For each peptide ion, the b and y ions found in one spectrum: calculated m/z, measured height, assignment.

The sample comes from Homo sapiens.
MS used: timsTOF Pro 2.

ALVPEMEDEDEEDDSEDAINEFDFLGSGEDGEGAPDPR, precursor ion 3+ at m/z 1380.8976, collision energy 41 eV
272.172 430 y2+
484.251 817 y4+
555.289 430 y5+
612.310 510 y6+
622.263 715 y13++
741.353 460 y7+
752.339 387 y15++
770.375 503 b7+
809.853 496 y16++
883.387 379 y17++
885.402 314 b8+
913.401 423 y9+
947.908 591 y18++
1004.930 999 y19++
1061.472 343 y20++
1096.990 394 y21++
1099.465 175 y11+
1243.519 299 y13+
1258.514 233 b11+
1320.054 561 y25++
1356.603 80 y14+
1387.557 175 b12+
1442.089 416 y27++
1502.584 175 b13+
1564.124 139 y29++

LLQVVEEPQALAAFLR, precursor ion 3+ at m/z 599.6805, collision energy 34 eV
227.175 313 b2+
355.234 293 b3+
435.271 262 y3+
454.302 490 b4+
493.793 333 y9++
506.309 474 y4+
553.371 192 b5+
577.346 999 y5+
682.413 404 b6+
690.430 91 y6+
761.467 207 y7+
811.456 237 b7+
889.525 328 y8+
986.578 379 y9+
1107.604 45 b10+

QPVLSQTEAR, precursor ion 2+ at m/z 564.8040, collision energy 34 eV
246.156 224 y2+
325.187 192 b3+
375.199 98 y3+
438.271 133 b4+
476.246 283 y4+
525.303 68 b5+
604.305 496 y5+
691.337 999 y6+
804.421 342 y7+
903.489 466 y8+
1000.542 30 y9+

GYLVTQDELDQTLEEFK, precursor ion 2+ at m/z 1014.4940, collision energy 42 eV
221.092 636 b2+
294.181 772 y2+
334.176 810 b3+
423.224 999 y3+
433.245 401 b4+
534.292 772 b5+
552.266 431 y4+
662.351 288 b6+
665.350 288 y5+
766.398 469 y6+
777.378 507 b7+
894.457 303 y7+
906.420 325 b8+
1009.484 386 y8+
1019.504 189 b9+
1122.568 303 y9+
1134.531 522 b10+
1251.610 900 y10+
1262.590 204 b11+
1363.638 454 b12+
1366.637 522 y11+
1494.696 507 y12+
1595.744 424 y13+
1694.812 530 y14+

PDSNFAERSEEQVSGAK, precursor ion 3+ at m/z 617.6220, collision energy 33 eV
362.203 898 y4+
632.267 898 b6+
645.818 888 y12++
718.373 212 y7+
719.352 777 y13++
745.331 858 b13++
776.374 807 y14++
817.358 303 b15++
819.890 999 y15++
877.403 989 y16++
917.411 222 b8+
1090.549 504 y10+

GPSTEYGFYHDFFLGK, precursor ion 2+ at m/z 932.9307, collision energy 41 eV
317.218 710 y3+
464.287 111 y4+
611.355 633 y5+
863.441 999 y7+
1230.594 466 y10+

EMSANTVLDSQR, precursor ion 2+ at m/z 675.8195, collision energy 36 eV
390.210 999 y3+
505.237 324 y4+
618.321 532 y5+
717.389 908 y6+
818.437 571 y7+
1003.517 376 y9+
1090.549 765 y10+

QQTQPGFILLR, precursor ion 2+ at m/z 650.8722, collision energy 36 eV
257.124 297 b2+
358.172 224 b3+
401.287 347 y3+
514.371 114 y4+
718.461 218 y6+
787.373 274 b7+
815.514 999 y7+
943.572 160 y8+
1044.620 175 y9+